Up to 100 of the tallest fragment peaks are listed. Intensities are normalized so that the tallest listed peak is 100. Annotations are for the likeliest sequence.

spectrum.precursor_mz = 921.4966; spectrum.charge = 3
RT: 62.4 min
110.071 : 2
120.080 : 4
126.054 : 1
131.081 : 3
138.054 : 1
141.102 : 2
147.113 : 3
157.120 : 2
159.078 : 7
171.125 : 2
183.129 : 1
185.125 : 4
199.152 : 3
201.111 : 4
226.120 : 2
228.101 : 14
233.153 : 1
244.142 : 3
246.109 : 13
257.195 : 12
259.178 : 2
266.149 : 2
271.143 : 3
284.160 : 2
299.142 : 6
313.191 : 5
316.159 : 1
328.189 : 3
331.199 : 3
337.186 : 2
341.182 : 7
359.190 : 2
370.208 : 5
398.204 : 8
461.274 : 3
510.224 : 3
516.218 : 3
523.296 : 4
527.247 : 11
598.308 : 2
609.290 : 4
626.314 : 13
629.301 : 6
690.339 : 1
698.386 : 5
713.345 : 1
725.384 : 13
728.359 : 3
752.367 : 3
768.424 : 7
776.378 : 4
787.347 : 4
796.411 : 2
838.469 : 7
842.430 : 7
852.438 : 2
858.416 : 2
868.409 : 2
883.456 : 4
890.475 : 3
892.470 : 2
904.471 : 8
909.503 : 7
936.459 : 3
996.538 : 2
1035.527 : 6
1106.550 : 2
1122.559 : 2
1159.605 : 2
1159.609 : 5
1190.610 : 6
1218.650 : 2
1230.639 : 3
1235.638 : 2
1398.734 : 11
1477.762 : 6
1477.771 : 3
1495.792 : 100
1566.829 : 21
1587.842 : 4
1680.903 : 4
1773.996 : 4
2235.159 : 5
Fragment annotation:
- H immonium, 110.071
- y2^2, 131.081
- y1, 147.113
- b2, 159.078
- b3-H2O, 228.101
- b3, 246.109
- int. APP, 266.149
- int. VEV, 328.189
- a4, 331.199
- int. APPA, 337.186
- b4-H2O, 341.182
- b4, 359.190
- int. PSNV, 398.204
- y4, 461.274
- int. PSNVE, 527.247
- int. PSNVEV, 626.314
- y7, 768.424
- b9-NH3, 868.409
- y8, 883.456
- y9, 996.538
- y10, 1159.609
- y11, 1230.639
- y13, 1398.734
- y14-H2O, 1477.771
- y14, 1495.792
- y15, 1566.829
Best hit: SASIPSNVEVVIAPPAAYLDHAVSLNK - 0.99
Elemental formula: C124H200N32O39
Monoisotopic mass: 2761.4650 Da
Matched intensity: 55%
Neutral mass: 2761.468 Da
Peptide ends: one end was not made by the enzyme

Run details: Proteins were subjected to digestion with trypsin.